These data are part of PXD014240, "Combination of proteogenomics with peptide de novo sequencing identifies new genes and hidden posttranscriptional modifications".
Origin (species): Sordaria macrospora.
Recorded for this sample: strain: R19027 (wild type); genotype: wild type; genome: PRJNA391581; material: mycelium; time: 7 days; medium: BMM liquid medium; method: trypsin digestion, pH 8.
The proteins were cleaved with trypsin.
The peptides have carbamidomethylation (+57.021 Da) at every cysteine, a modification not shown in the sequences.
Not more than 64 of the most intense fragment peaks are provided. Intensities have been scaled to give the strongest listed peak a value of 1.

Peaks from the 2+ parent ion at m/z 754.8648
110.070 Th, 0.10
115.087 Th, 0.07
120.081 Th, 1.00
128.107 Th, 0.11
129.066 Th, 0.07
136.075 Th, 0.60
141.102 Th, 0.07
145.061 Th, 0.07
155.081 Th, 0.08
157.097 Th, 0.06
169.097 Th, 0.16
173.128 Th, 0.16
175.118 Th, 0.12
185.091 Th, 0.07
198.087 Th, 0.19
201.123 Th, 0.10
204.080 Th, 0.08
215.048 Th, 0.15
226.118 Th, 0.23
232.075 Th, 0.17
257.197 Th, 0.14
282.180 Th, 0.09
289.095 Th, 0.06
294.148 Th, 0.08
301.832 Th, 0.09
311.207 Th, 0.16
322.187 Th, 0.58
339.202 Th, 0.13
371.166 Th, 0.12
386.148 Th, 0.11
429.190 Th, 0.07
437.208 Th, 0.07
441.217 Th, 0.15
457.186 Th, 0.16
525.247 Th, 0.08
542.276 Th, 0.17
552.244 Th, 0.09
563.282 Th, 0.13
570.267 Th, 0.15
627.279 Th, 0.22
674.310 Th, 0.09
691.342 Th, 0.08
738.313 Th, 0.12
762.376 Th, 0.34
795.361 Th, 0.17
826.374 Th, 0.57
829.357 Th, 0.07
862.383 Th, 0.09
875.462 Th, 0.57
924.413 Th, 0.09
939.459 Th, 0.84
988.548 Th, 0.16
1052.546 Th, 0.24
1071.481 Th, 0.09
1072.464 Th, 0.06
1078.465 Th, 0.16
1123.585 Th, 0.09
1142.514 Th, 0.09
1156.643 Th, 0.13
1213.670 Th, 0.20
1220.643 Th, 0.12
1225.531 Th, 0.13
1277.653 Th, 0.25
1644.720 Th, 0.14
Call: ACGPAILAQGEFM[Oxidation]K [confident]
Modifications: oxidation on M13; Theoretical neutral mass: 1507.7163 Da; Precursor error: -0.8 ppm; Intensity explained: 49%; Bonds covered: 9 of 13; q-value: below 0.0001; Protein match: Importin N-terminal domain-containing protein (SMACR_03371, A0A8S8ZXC8); Protein positions: 799-812; Observed mass: 1507.715 Da; Order not shown by the fragments: A1-C2, A8-Q9, G10-E11, M13-K14
Fragment assignments:
294.148,y2 +M[Oxidation]K
441.217,y3 +F
627.279,y5 +GE
826.374,y7 +AQ
1052.546,y9 +IL
1123.585,y10 +A
1220.643,y11 +P
1277.653,y12 +G
232.075,b2 +AC
289.095,b3 +G
386.148,b4 +P
457.186,b5 +A
570.267,b6 +I
552.244,y4-H2O
563.282,y5-CH4SO
691.342,y6-CH4SO
738.313,y6-NH3
762.376,y7-CH4SO
875.462,y8-CH4SO
988.548,y9-CH4SO
204.080,a2
429.190,a5
542.276,a6
226.118,int. GPA
282.180,int. PAI
339.202,int. GPAI
120.081,immonium F